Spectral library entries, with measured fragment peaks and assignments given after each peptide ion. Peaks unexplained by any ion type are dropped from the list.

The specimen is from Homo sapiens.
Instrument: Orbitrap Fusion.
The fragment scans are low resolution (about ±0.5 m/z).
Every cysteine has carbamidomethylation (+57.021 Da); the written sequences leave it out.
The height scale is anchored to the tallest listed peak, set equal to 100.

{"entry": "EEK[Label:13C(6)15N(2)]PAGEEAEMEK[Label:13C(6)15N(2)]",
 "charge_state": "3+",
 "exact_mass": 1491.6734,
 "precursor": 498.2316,
 "m_z": [137.09, 155.09, 231.06, 241.03, 266.12, 284.11, 415.16, 416.12, 474.22, 526.22, 544.22, 545.27, 602.25, 615.27, 731.29, 744.31],
 "relInt": [100, 46, 13, 19, 42, 35, 53, 16, 24, 26, 30, 49, 37, 50, 24, 27],
 "ann": ["y1-H2O", "y1", "a2", "b2-H2O", "y2-H2O", "y2", "y3", "y3 M+1", "b4-H2O", "y4-H2O", "y4", "b5-H2O", "b6-H2O", "y5", "b7-H2O", "y6"]}
Estimated confidence: 0.99